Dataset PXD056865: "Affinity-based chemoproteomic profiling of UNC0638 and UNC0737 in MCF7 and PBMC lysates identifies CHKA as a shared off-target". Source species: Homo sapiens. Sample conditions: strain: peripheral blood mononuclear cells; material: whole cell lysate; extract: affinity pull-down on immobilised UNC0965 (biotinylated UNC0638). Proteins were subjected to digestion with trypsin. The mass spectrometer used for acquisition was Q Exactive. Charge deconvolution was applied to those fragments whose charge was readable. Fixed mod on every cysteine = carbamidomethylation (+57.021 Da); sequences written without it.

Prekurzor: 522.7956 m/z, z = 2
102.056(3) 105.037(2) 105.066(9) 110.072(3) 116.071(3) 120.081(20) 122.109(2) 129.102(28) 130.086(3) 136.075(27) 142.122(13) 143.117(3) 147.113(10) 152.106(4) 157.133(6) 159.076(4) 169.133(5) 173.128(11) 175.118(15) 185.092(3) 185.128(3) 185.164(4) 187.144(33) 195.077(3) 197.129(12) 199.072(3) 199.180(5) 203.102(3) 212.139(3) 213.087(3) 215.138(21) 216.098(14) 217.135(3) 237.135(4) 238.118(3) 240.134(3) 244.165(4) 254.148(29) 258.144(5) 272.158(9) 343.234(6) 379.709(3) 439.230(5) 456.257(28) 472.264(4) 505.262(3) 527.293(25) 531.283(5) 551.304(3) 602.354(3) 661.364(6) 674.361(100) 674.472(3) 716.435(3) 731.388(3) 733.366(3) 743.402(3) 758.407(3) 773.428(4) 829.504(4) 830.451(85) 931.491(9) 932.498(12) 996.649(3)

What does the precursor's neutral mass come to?
M = (m/z − 1.00728) × 2 = 1043.577 Da.

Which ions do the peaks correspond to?
203.102 (y2), 456.257 (y4), 527.293 (y5), 674.361 (y6), 773.428 (y7), 830.451 (y8), 931.491 (y9), 215.138 (b2), 272.158 (b3), 185.092 (y2-H2O), 439.230 (y4-NH3), 197.129 (b2-H2O), 254.148 (b3-H2O), 187.144 (a2), 244.165 (a3), 159.076 (TG internal), 240.134 (TGV-H2O internal), 258.144 (TGV internal), 472.264 (FAPR internal), 120.081 (immonium F)

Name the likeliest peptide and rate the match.
LTGVFAPRPS
Certainty: 0.99
Close rivals: none in contention

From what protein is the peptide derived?
Small ribosomal subunit protein eS4, X isoform (RPS4X, P62701), residues 23 to 32; the same sequence is also encoded elsewhere (other genes: 2).

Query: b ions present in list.
b2 and b3.

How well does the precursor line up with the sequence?
Using the theoretical m/z of 522.7955, one obtains an error of +0.3 ppm.